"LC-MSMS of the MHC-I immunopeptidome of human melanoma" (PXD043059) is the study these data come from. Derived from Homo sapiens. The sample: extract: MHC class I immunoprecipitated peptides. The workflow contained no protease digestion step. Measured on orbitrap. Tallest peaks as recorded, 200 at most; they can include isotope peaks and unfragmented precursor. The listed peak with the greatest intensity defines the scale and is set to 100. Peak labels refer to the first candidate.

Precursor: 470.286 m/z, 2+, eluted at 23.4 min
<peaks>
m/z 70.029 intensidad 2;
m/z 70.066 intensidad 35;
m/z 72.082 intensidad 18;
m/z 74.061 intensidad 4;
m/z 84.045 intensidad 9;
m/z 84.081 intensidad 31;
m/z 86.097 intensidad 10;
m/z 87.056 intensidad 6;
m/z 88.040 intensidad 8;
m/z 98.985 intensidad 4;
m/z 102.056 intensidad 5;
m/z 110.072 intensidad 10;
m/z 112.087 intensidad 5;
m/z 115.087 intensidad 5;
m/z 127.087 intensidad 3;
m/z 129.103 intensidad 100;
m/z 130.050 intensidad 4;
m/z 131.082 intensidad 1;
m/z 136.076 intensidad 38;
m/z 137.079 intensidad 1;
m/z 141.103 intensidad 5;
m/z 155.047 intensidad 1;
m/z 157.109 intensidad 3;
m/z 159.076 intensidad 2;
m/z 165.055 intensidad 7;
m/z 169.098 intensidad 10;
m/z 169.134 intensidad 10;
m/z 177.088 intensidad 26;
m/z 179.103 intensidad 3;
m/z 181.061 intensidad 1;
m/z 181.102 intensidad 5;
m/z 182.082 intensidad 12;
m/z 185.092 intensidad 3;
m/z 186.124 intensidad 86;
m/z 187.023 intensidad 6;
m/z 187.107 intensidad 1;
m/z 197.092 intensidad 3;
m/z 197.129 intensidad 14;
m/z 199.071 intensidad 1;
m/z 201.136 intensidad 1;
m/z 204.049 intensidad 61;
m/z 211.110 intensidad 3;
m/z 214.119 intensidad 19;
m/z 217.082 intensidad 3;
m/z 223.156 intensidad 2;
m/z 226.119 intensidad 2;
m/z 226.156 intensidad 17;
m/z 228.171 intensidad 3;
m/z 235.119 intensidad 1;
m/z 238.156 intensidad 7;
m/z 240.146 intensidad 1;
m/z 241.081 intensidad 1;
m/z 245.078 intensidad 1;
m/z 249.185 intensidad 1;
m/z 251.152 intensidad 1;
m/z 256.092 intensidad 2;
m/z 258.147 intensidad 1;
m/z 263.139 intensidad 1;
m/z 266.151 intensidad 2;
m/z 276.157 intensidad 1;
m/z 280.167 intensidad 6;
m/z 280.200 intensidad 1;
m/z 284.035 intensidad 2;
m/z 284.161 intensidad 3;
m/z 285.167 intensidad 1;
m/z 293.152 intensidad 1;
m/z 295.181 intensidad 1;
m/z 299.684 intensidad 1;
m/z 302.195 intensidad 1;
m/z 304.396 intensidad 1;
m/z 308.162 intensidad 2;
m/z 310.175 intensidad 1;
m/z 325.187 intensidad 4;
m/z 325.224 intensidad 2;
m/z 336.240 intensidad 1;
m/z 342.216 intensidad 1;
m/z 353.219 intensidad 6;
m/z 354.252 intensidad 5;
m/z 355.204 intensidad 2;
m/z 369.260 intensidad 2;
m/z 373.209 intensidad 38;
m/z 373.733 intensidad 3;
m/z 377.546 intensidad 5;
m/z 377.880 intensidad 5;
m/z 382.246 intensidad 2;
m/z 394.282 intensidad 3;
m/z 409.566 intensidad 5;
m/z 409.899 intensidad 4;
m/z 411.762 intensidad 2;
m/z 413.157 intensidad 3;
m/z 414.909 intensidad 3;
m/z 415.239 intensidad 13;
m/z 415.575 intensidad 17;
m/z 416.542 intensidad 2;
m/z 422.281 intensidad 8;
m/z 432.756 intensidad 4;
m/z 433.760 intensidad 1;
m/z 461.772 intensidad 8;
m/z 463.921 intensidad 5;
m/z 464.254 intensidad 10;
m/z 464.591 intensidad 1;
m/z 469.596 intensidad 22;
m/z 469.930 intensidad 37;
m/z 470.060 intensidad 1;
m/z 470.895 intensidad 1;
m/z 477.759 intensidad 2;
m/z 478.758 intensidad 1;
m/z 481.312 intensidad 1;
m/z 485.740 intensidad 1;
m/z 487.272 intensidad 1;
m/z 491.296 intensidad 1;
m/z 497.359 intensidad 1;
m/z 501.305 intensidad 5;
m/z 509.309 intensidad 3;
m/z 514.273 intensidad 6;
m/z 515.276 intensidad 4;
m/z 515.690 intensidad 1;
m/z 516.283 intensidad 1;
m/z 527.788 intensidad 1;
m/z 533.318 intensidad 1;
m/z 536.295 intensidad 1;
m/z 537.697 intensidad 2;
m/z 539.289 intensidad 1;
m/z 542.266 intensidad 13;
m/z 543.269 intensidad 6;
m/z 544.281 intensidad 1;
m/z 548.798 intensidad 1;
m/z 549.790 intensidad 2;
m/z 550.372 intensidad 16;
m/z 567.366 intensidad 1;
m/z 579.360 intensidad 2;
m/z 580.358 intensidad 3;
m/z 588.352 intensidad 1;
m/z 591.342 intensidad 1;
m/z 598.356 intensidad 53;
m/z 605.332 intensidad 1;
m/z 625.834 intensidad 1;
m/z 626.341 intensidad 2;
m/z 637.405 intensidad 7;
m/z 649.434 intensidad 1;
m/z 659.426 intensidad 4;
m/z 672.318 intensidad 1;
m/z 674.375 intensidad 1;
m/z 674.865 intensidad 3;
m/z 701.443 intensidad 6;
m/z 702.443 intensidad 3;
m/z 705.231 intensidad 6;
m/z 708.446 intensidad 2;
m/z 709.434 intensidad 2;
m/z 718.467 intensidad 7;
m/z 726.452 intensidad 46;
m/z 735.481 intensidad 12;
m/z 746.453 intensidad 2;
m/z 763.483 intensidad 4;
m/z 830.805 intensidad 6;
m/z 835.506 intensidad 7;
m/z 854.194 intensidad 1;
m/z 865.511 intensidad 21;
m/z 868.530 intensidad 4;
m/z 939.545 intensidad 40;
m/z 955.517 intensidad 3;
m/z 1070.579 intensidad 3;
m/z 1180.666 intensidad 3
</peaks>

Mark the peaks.
177.09 -> y2, 276.16 -> y3, 373.21 -> y4, 501.31 -> y5, 598.36 -> y6, 299.68 -> y6²⁺, 726.45 -> y7, 214.12 -> b2, 342.22 -> b3, 567.37 -> b5, 763.48 -> b7, 382.25 -> b7²⁺, 159.08 -> y2-H2O, 258.15 -> y3-H2O, 708.45 -> y7-H2O, 197.09 -> b2-NH3, 325.19 -> b3-NH3, 746.45 -> b7-NH3, 373.73 -> b7-NH3²⁺, 87.06 -> a1, 186.12 -> a2, 461.77 -> precursor-NH3²⁺, 266.15 -> internal-PVS-H2O, 284.16 -> internal-PVS, 325.22 -> internal-VKP, 354.25 -> internal-KPK, 509.31 -> internal-PKPVS, 70.07 -> Imm-P, 72.08 -> Imm-V, 84.08 -> Imm-K-NH3, 285.17 -> internal-PVS M+1

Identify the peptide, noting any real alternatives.
NVKPKPVSA (99%)

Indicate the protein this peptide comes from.
E3 ubiquitin-protein ligase TTC3 (TTC3, P53804), residues 1234 to 1242.

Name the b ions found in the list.
b2, b3, b5 and b7.

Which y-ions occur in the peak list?
y2, y3, y4, y5, y6 and y7.